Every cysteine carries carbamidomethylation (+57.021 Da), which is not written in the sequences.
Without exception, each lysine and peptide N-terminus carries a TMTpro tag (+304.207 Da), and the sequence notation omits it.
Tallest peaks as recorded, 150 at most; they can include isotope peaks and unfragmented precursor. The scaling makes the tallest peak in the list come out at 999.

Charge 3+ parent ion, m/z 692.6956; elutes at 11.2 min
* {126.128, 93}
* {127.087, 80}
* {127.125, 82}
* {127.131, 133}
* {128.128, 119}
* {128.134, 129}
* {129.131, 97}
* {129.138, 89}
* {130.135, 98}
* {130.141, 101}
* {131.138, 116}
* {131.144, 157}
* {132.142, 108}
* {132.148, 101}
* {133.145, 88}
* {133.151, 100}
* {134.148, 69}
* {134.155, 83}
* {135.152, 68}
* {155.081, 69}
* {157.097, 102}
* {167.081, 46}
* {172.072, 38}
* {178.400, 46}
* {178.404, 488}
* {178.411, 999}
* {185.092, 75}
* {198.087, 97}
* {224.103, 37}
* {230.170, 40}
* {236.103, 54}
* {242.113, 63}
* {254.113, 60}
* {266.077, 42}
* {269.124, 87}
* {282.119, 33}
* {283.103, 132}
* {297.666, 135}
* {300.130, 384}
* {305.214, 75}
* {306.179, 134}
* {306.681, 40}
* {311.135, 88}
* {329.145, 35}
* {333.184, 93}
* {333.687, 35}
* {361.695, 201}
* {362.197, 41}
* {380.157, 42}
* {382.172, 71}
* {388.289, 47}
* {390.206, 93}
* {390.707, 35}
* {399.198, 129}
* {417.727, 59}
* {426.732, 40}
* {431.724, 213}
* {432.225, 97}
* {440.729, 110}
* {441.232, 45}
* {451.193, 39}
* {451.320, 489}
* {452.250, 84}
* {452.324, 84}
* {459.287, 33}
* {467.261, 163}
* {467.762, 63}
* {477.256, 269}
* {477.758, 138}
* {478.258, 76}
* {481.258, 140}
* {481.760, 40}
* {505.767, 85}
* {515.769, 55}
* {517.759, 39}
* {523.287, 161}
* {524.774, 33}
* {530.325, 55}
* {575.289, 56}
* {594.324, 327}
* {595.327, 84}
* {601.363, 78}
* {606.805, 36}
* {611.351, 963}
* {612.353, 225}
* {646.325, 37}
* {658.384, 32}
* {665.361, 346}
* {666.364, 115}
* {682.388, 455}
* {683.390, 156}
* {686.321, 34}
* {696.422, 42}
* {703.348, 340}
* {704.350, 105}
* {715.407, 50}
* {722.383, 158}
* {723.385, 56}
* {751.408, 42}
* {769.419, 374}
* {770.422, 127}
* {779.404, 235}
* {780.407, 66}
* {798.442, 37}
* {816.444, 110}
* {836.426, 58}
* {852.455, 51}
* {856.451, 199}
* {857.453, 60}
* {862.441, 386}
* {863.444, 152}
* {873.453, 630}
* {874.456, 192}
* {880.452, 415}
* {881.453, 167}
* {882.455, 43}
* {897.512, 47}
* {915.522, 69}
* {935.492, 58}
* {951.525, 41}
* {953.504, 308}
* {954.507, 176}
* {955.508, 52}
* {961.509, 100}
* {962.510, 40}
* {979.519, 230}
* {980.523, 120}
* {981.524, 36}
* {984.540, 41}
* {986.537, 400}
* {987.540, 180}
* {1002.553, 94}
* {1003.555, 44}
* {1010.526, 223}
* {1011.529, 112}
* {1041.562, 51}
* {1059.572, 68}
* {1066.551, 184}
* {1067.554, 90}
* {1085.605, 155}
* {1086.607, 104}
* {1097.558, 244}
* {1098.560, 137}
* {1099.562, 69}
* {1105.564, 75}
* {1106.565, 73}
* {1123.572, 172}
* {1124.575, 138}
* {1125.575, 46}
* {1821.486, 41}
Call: M[+15.9949]AAAGGTVSGPSSACK [99%]
Calculated monoisotopic mass: 2075.0637 Da | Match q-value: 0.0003 | Observed mass: 2075.065 Da | Order taken from the database: none
Interpreted peaks: 126.128 = tag reporter | 127.087 = internal GP-CO | 127.125 = tag reporter | 127.131 = tag reporter | 128.128 = tag reporter | 128.134 = tag reporter | 129.131 = tag reporter | 129.138 = tag reporter | 130.135 = tag reporter | 130.141 = tag reporter | 131.138 = tag reporter | 131.144 = tag reporter | 132.142 = tag reporter | 132.148 = tag reporter | 133.145 = tag reporter | 133.151 = tag reporter | 134.148 = tag reporter | 134.155 = tag reporter | 135.152 = tag reporter | 155.081 = internal GP | 157.097 = internal PS-CO | 167.081 = internal PS-H2O | 185.092 = internal PS | 224.103 = internal SGP-H2O | 242.113 = internal SGP | 297.666 = y2-NH3++ | 305.214 = tag ion | 306.179 = y2++ | 306.681 = y2++ isotope | 329.145 = internal SGPS | 333.184 = y3-NH3++ | 333.687 = y3-NH3++ isotope | 451.320 = y1 | 452.250 = b1 | 452.324 = y1 isotope | 459.287 = b2-CH4SO | 477.256 = y6++ | 477.758 = y6++ isotope | 478.258 = y6++ 2nd isotope | 505.767 = y7++ | 523.287 = b2 | 530.325 = b3-CH4SO | 594.324 = b3 | 595.327 = b3 isotope | 601.363 = b4-CH4SO | 611.351 = y2 | 612.353 = y2 isotope | 658.384 = b5-CH4SO | 665.361 = b4 | 666.364 = b4 isotope | 682.388 = y3 | 683.390 = y3 isotope | 715.407 = b6-CH4SO | 722.383 = b5 | 723.385 = b5 isotope | 751.408 = y4-H2O | 769.419 = y4 | 770.422 = y4 isotope | 779.404 = b6 | 780.407 = b6 isotope | 852.455 = a7 | 856.451 = y5 | 857.453 = y5 isotope | 862.441 = b7-H2O | 863.444 = b7-H2O isotope | 880.452 = b7 | 881.453 = b7 isotope | 882.455 = b7 2nd isotope | 915.522 = b8-CH4SO | 935.492 = y6-H2O | 951.525 = a8 | 953.504 = y6 | 954.507 = y6 isotope | 955.508 = y6 2nd isotope | 961.509 = b8-H2O | 962.510 = b8-H2O isotope | 979.519 = b8 | 980.523 = b8 isotope | 981.524 = b8 2nd isotope | 1002.553 = b9-CH4SO | 1003.555 = b9-CH4SO isotope | 1010.526 = y7 | 1011.529 = y7 isotope | 1059.572 = b10-CH4SO | 1066.551 = b9 | 1067.554 = b9 isotope | 1097.558 = y8 | 1098.560 = y8 isotope | 1099.562 = y8 2nd isotope | 1105.564 = b10-H2O | 1106.565 = b10-H2O isotope | 1123.572 = b10 | 1124.575 = b10 isotope | 1125.575 = b10 2nd isotope

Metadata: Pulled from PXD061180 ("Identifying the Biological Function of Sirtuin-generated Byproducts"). Sample from Homo sapiens. The sample: strain: HCT116; material: cell lysate; extract: soluble fraction after 48-58 °C heat gradient; multiplexed treatments: water control, O-acetyl-ADP-ribose, ADP-ribose, nicotinamide, NAD, AMP (1 mM each). Digestion of the proteins employed trypsin. The instrument was Orbitrap Fusion Lumos, and the fragmentation method was HCD.